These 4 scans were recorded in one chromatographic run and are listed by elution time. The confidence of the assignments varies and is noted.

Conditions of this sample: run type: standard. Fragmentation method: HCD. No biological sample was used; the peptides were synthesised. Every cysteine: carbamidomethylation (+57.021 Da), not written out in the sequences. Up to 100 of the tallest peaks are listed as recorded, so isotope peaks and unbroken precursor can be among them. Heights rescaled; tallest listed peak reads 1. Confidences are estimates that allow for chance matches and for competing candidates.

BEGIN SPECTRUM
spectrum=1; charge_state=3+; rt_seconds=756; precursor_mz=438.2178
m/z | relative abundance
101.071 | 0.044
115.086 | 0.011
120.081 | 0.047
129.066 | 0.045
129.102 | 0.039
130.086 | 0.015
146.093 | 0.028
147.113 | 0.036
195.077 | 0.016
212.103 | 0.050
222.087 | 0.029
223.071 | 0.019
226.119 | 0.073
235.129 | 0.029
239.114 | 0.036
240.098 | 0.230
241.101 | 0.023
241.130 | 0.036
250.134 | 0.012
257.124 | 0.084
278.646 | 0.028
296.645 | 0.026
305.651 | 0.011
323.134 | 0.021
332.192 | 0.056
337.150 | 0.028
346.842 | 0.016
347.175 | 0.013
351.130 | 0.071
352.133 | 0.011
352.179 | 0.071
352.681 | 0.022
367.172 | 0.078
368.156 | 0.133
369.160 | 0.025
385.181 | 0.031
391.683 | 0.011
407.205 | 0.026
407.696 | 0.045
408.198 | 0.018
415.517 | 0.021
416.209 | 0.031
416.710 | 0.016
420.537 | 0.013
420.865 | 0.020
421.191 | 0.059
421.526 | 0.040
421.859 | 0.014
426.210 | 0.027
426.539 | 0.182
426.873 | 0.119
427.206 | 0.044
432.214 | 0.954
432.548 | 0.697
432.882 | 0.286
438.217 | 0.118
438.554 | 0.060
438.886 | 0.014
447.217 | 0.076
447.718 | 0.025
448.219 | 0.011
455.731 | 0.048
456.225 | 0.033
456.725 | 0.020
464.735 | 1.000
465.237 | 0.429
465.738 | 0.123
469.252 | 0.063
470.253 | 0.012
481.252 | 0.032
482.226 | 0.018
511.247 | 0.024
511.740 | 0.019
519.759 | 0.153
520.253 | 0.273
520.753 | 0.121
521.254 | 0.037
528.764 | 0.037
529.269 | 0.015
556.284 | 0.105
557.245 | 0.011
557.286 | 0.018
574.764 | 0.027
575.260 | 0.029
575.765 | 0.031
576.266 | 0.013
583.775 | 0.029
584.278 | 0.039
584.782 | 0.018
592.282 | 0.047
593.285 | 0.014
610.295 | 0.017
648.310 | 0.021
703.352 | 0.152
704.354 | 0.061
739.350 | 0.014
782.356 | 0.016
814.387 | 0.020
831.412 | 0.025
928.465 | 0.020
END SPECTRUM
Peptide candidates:
- QQQPQFSHGQK, confident, 99%
Monoisotopic mass: 1311.6320 Da
Precursor neutral mass: 1311.632 Da
Peaks accounted for:
mz,ion
464.735,y_8++
432.214,precursor-H2O+++
432.548,precursor-H2O+++ isotope
465.237,y_8++ isotope
432.882,precursor-H2O+++ 2nd isotope
520.253,y_9-NH3++
240.098,b_2-NH3
519.759,y_9-H2O++
703.352,y_6
368.156,b_3-NH3
465.738,y_8++ 2nd isotope
520.753,y_9-NH3++ isotope
438.217,precursor+++
556.284,y_5
257.124,b_2
367.172,b_3-H2O
226.119,internal-QP
352.179,y_6++
469.252,y_4
704.354,y_6 isotope
438.554,precursor+++ isotope
332.192,y_3
455.731,y_8-H2O++
592.282,b_5-H2O
120.081,immonium F
407.696,y_7-NH3++
101.071,a_1
129.102,y_1-H2O
584.278,y_10-NH3++
521.254,y_9-NH3++ 2nd isotope
528.764,y_9++
147.113,y_1
239.114,b_2-H2O
456.225,y_8-NH3++
575.765,b_10-NH3++ isotope
416.209,y_7++
385.181,b_3
235.129,y_4++
583.775,b_10++
575.260,b_10-NH3++
278.646,y_5++
574.764,b_10-H2O++
407.205,y_7-H2O++
369.160,b_3-NH3 isotope
831.412,y_7
241.101,b_2-NH3 isotope
352.681,y_6++ isotope
928.465,y_8
456.725,y_8-NH3++ isotope
814.387,y_7-NH3
557.286,y_5 isotope
584.782,y_10-NH3++ isotope
408.198,y_7-NH3++ isotope
482.226,b_8-H2O++
610.295,b_5
416.710,y_7++ isotope
529.269,y_9++ isotope
130.086,y_1-NH3
593.285,b_5-H2O isotope
438.886,precursor+++ 2nd isotope
739.350,b_6-H2O
576.266,b_10-NH3++ 2nd isotope
470.253,y_4 isotope

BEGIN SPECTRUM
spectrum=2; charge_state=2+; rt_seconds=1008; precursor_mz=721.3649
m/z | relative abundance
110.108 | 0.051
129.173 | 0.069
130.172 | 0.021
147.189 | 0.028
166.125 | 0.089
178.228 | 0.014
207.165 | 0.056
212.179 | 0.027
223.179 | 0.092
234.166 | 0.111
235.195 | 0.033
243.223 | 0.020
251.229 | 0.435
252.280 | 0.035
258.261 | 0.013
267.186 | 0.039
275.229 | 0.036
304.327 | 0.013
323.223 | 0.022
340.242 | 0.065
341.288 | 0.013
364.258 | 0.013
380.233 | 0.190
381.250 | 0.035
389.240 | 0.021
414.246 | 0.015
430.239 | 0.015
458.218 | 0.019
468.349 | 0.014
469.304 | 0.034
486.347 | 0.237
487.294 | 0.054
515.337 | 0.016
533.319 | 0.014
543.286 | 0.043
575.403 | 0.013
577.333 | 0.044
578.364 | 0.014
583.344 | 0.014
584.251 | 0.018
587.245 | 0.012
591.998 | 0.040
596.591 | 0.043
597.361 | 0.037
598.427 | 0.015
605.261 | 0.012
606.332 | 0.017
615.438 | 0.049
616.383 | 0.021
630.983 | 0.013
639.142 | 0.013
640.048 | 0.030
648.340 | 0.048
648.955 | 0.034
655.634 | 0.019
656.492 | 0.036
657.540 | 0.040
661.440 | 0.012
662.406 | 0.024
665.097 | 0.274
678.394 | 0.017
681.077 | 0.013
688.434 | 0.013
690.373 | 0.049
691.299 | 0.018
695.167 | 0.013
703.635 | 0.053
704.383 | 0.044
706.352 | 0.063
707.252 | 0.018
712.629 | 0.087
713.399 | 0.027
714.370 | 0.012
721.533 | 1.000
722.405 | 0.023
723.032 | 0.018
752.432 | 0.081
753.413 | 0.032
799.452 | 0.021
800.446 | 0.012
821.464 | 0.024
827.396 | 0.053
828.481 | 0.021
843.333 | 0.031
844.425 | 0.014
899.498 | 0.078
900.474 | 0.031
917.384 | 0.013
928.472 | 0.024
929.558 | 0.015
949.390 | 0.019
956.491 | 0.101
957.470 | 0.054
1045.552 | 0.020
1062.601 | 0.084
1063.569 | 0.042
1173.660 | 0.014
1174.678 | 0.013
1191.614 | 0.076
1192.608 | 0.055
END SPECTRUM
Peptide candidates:
- LHEYFHEPNKK, tentative, 55%
- anything else, tentative, 45%
Precursor neutral mass: 1440.715 Da
Peaks accounted for:
mz,ion
827.396,b_6

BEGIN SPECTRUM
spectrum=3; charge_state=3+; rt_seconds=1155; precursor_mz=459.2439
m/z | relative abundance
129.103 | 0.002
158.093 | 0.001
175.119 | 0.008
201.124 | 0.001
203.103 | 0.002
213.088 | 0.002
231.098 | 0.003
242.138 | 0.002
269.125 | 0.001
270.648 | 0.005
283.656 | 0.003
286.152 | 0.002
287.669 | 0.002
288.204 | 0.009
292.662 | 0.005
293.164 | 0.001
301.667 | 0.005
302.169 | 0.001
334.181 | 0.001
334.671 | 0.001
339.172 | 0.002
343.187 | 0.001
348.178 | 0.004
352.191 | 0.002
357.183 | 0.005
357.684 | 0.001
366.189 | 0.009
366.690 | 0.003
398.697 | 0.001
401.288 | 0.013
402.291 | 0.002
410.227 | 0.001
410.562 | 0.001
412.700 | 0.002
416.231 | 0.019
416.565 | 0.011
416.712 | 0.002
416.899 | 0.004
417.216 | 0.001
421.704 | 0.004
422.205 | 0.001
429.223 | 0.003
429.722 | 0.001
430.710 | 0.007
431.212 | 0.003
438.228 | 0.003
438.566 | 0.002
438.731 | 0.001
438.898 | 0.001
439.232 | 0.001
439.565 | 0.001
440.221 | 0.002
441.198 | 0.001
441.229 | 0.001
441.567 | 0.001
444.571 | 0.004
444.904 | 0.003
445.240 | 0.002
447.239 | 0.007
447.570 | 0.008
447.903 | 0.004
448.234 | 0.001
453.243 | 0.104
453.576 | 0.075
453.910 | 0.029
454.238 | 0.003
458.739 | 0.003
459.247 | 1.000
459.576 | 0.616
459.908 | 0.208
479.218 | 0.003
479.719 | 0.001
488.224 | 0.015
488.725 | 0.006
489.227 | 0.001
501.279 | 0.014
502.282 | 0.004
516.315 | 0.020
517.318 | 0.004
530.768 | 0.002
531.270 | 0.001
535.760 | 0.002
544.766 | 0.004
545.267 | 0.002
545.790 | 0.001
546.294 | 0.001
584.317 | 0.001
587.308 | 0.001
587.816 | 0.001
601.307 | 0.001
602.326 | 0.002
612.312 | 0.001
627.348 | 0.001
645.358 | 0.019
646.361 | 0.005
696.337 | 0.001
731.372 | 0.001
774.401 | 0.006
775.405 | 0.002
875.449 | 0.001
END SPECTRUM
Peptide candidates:
- ERSKTEEDILR, confident, 99%
Monoisotopic mass: 1374.7103 Da
Precursor neutral mass: 1374.710 Da
Peaks accounted for:
mz,ion
459.247,precursor+++
453.243,precursor-H2O+++
453.576,precursor-H2O+++ isotope
453.910,precursor-H2O+++ 2nd isotope
516.315,y_4
416.231,y_10+++
645.358,y_5
488.224,b_8++
501.279,b_4
401.288,y_3
416.565,y_10+++ isotope
288.204,y_2
366.189,b_6++
175.119,y_1
430.710,b_7++
774.401,y_6
488.725,b_8++ isotope
292.662,b_5-H2O++
646.361,y_5 isotope
301.667,b_5++
357.183,b_6-H2O++
544.766,b_9++
517.318,y_4 isotope
416.899,y_10+++ 2nd isotope
421.704,b_7-H2O++
502.282,b_4 isotope
438.228,y_7++
479.218,b_8-H2O++
231.098,internal-TE
429.223,y_7-H2O++
366.690,b_6++ isotope
431.212,b_7++ isotope
545.267,b_9++ isotope
402.291,y_3 isotope
775.405,y_6 isotope
242.138,b_4-H2O++
203.103,internal-TE-CO
602.326,b_5
213.088,internal-TE-H2O
286.152,b_2
535.760,b_9-H2O++
438.731,y_7++ isotope
601.307,b_10++
422.205,b_7-H2O++ isotope
439.232,y_7++ 2nd isotope
584.317,b_5-H2O
545.790,y_9++
357.684,b_6-H2O++ isotope
429.722,y_7-H2O++ isotope
293.164,b_5-H2O++ isotope
479.719,b_8-H2O++ isotope
875.449,y_7
627.348,y_5-H2O
731.372,b_6
302.169,b_5++ isotope
546.294,y_9++ isotope
158.093,y_1-NH3
269.125,b_2-NH3
489.227,b_8++ 2nd isotope

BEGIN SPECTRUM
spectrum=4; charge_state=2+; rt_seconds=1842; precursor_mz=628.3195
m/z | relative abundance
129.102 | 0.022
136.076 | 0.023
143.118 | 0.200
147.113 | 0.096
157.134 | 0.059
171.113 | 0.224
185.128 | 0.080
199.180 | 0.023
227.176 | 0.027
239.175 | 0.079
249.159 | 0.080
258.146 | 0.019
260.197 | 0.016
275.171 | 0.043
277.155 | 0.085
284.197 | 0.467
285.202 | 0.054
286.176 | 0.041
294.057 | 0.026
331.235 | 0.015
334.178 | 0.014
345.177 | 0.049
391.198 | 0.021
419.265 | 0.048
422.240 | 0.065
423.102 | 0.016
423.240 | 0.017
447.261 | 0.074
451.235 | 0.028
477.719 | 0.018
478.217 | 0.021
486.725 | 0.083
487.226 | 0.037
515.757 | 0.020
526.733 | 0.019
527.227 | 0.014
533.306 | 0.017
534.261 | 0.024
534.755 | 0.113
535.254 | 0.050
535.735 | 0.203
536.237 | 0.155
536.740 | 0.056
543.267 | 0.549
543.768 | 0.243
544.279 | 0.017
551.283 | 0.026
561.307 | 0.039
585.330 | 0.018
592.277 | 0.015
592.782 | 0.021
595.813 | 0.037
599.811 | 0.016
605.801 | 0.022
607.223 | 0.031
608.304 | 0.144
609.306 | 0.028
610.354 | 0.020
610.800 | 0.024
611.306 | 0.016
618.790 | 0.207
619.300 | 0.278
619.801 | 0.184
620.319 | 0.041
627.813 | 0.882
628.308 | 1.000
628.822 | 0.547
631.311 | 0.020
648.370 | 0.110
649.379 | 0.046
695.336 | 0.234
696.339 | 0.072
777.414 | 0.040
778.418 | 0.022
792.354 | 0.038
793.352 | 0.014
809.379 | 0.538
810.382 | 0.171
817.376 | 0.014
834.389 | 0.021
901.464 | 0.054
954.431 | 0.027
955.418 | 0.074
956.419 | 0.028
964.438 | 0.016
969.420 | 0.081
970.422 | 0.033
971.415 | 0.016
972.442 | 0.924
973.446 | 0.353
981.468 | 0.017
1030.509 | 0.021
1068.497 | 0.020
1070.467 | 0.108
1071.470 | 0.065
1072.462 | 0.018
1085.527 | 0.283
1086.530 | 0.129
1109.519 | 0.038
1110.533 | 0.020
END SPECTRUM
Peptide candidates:
- GIIYNSGEFQK, confident, 99%
Monoisotopic mass: 1254.6245 Da
Precursor neutral mass: 1254.624 Da
Peaks accounted for:
mz,ion
972.442,y_8
543.267,y_9++
809.379,y_7
284.197,b_3
973.446,y_8 isotope
1085.527,y_9
543.768,y_9++ isotope
695.336,y_6
171.113,b_2
143.118,a_2
810.382,y_7 isotope
608.304,y_5
1086.530,y_9 isotope
534.755,y_9-NH3++
147.113,y_1
277.155,internal-IY
486.725,y_8++
249.159,internal-IY-CO
955.418,y_8-NH3
447.261,b_4
696.339,y_6 isotope
422.240,y_3
285.202,b_3 isotope
535.254,y_9-NH3++ isotope
419.265,a_4
275.171,y_2
561.307,b_5
1109.519,b_10
792.354,y_7-NH3
487.226,y_8++ isotope
956.419,y_8-NH3 isotope
609.306,y_5 isotope
954.431,y_8-H2O
227.176,internal-II
551.283,y_4
534.261,y_4-NH3
136.076,immonium Y
199.180,internal-II-CO
129.102,y_1-H2O
478.217,y_8-NH3++
391.198,internal-IYN
1068.497,y_9-NH3
631.311,b_6-NH3
258.146,y_2-NH3
477.719,y_8-H2O++
533.306,a_5
544.279,b_5-NH3
981.468,b_9
423.240,y_3 isotope
599.811,y_10++
964.438,b_9-NH3
817.376,b_8-NH3
793.352,y_7-NH3 isotope